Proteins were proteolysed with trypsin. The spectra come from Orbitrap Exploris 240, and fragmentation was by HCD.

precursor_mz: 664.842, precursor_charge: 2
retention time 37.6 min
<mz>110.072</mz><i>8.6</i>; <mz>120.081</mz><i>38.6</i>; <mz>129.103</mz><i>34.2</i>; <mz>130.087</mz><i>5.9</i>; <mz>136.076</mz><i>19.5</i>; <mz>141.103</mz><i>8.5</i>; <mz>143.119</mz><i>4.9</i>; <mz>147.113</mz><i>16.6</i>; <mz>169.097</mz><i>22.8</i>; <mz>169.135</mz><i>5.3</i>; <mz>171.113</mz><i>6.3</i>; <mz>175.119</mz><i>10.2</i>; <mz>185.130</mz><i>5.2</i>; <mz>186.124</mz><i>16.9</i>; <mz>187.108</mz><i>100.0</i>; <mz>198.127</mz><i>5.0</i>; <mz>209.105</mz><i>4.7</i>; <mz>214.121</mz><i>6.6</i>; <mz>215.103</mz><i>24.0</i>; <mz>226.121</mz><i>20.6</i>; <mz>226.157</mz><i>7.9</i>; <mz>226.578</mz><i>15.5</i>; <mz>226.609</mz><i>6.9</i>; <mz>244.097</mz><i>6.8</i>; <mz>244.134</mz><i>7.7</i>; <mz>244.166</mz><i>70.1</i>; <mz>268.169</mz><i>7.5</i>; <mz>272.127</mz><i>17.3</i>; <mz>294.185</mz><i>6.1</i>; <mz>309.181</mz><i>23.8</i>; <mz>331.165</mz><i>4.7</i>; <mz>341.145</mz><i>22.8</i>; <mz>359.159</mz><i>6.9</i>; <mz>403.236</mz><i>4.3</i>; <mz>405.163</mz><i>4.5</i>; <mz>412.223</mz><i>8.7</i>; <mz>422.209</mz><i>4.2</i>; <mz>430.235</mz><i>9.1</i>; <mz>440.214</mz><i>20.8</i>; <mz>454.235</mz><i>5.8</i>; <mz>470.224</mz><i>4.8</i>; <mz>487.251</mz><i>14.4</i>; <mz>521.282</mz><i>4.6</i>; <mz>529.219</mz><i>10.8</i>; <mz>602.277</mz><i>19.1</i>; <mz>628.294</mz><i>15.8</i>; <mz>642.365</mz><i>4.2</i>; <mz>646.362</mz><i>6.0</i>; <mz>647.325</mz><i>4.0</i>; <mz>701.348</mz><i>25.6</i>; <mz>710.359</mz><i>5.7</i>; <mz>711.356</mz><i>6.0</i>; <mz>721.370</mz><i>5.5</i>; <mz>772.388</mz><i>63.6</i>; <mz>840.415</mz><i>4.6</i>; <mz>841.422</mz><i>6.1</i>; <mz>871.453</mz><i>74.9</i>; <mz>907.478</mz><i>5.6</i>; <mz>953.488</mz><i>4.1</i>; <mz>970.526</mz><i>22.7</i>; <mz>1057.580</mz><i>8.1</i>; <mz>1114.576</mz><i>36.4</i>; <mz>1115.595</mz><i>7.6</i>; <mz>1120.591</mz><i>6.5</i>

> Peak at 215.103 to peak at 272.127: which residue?
The residue matching the gap of 57.024 is glycine (G), residue mass 57.021.

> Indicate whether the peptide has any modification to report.
Yes, it has deamidation on N1.

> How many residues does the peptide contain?
Peptide length = 13 residues.

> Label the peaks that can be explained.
[(129.103, "y1-H2O"), (130.087, "y1-NH3"), (143.119, "int(VA-CO)"), (147.113, "y1"), (171.113, "int(VA)"), (187.108, "a2"), (215.103, "b2"), (226.157, "y2-H2O"), (244.134, "a3"), (244.166, "y2"), (272.127, "b3"), (341.145, "b4-H2O"), (359.159, "b4"), (440.214, "b5-H2O"), (470.224, "y4-NH3"), (487.251, "y4"), (602.277, "y5"), (701.348, "y6"), (772.388, "y7"), (871.453, "y8"), (953.488, "y9-NH3"), (970.526, "y9"), (1114.576, "y11")]

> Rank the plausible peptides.
N[Deamidated]VGSVVAVDQDPK 98%